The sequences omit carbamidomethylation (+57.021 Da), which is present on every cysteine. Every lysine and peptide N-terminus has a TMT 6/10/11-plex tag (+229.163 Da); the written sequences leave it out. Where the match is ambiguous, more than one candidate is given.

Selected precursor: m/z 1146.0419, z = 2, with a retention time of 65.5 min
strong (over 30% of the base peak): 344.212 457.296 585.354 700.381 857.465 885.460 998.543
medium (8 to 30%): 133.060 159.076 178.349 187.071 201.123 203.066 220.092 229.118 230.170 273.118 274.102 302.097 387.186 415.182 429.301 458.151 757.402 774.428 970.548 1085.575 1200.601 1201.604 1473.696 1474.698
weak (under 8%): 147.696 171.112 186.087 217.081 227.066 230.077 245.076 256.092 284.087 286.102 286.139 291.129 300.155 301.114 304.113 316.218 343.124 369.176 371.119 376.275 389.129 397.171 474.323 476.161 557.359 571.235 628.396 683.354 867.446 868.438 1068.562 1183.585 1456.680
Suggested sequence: NLQDGQISDTGDLGEDIASN
How sure: uncertain
Runners-up: NLQDGQLSDTGDLGEDIASN, uncertain
The sequence fits with Ile and with Leu.
Measured neutral mass: 2290.069 Da
Annotation (first sequence):
b6	885.460
b4	700.381
b1	344.212
b3	585.354
b7	998.543
b2	457.296
a6	857.465
cleaved tag	230.170
y3-NH3	274.102
int IS	201.123
int GED	302.097
b5	757.402
y1	133.060
b12 iso1	1474.698
b9 iso1	1201.604
a2	429.301
b9	1200.601
y2	220.092
int DL	229.118
y2-NH3	203.066
int GE	187.071
int DLGE	415.182
a7	970.548
b12	1473.696
b8	1085.575
int TG	159.076
y4-NH3	387.186
y3-H2O	273.118
int GED-H2O	284.087
int ED	245.076
a1	316.218
int LGE	300.155
a3	557.359
b4-NH3	683.354
b6-NH3	868.438
int DT	217.081
int DTGD	389.129
int SDT	304.113
int GDL	286.139
int QDG	301.114
b9-NH3	1183.585
int LG	171.112
b12-NH3	1456.680
int GQ	186.087
int ED-H2O	227.066
b6-H2O	867.446
y3	291.129
int SDT-H2O	286.102

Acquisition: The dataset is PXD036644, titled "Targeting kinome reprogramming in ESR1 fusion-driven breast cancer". Species in the dataset: Homo sapiens and Mus musculus. Recorded for this sample: material: patient-derived xenograft tumor; clinical group: ER-positive breast cancer; fraction: 04. Proteins were digested with trypsin. Instrument = LTQ Orbitrap; fragmentation = HCD.